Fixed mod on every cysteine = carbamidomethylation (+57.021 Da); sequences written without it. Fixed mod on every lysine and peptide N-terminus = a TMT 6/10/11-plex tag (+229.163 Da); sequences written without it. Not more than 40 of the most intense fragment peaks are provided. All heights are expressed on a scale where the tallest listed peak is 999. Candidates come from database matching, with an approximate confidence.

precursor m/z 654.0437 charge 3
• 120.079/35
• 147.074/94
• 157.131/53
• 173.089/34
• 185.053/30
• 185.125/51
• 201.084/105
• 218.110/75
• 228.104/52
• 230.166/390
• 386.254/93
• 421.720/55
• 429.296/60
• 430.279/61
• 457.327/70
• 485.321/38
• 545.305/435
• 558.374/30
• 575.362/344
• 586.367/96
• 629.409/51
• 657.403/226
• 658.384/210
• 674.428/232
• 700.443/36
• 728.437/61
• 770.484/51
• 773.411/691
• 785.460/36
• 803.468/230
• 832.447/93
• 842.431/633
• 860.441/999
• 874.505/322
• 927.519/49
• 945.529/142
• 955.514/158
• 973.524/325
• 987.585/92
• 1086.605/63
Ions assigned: 147.074 y1 +Q; 218.110 y2 +A; 575.362 y3 +K; 674.428 y4 +V; 803.468 y5 +E; 874.505 y6 +A; 987.585 y7 +I; 430.279 b2 +SL; 545.305 b3 +D; 658.384 b4 +L; 773.411 b5 +D; 860.441 b6 +S; 973.524 b7 +I; 1086.605 b8 +I; 201.084 y2-NH3; 657.403 y4-NH3; 785.460 y5-H2O; 842.431 b6-H2O; 955.514 b7-H2O; 832.447 a6; 945.529 a7; 157.131 int(IA-CO); 185.125 int(IA); 429.296 int(KA); 457.327 int(VK); 586.367 int(EVK); 230.166 tag ion
Match: SLDLDSIIAEVKAQ
Estimated confidence: very high, 99%
Elemental formula: C81[13C]8H152N18[15N]2O28
Calculated monoisotopic mass: 1959.1294 Da
Precursor mass error: -10.3 ppm
Observed mass: 1959.109 Da
Stretches of unproven order: S1-L2

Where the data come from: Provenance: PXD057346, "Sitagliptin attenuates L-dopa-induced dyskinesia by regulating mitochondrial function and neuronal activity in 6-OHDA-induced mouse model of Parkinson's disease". Material from Mus musculus was analysed. Experimental condition: run type: fraction series; material: striatum; mixed conditions: vehicle + L-dopa and sitagliptin + L-dopa; fraction: fraction 11. Protein digestion was performed with trypsin. Recorded with HCD fragmentation (instrument: Orbitrap Exploris 240).